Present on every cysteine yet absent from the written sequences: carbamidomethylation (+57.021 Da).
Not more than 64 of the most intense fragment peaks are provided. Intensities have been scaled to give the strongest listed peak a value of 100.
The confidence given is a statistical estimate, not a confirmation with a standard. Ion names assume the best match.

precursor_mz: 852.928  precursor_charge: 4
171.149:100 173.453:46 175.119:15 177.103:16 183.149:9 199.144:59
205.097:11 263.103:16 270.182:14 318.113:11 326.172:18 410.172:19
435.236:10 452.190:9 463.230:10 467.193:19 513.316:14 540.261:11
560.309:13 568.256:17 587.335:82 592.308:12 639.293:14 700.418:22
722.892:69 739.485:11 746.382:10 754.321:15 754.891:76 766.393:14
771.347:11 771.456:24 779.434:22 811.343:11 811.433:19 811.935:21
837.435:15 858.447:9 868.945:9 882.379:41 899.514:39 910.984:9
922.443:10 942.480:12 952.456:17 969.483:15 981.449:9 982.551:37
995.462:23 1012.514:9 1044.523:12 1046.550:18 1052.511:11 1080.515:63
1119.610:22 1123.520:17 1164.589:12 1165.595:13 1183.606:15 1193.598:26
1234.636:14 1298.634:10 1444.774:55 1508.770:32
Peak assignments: y1 175.119, y5 587.335, y6 700.418, y7 771.456, y8 899.514, y9 1046.550, y10 1183.606, y10^2+ 592.308, y11 1298.634, y13 1508.770, y13^2+ 754.891, y14^2+ 811.433, y15^2+ 868.945, y16^2+ 942.480, y18^2+ 1044.523, b2 199.144, b3 270.182, b7 766.393, b8 837.435, b9 952.456, b10 1080.515, b11 1193.598, y9-64 982.551, y10-64 1119.610, y10-64^2+ 560.309, y11-64 1234.636, y13-64 1444.774, y13-64^2+ 722.892, y13-17^2+ 746.382, y14-64^2+ 779.434, a2 171.149, int GF-28 177.103, int GF 205.097, int FD 263.103, int AMD 318.113, int DIP 326.172, int FFD 410.172, int HADQ 452.190, int PLDH 463.230, int GFFD 467.193, y14^2+ M+1 811.935
Shortlist:
1. VVAMDLHADQIQGFFDIPLDHM(+15.99)QALPLMAR, 0.99
Mods: oxidation on M22
Monoisotopic mass: 3407.6829 Da
Explained intensity: 76%
Cleavages seen: 20 of 29
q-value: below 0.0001
Protein: Ribose-phosphate pyrophosphokinase (prs, Q8RHM2)
Position in protein: 127-156
Species: Fusobacterium nucleatum
Neutral mass: 3407.683 Da
Order not fixed by the main ion series: M4-H7, G13-F14, P18-L19, P26-A29

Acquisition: Biological source: Fusobacterium nucleatum subsp. nucleatum ATCC 23726. Digestion enzyme: trypsin. Instrument: Orbitrap Fusion; fragmentation: HCD.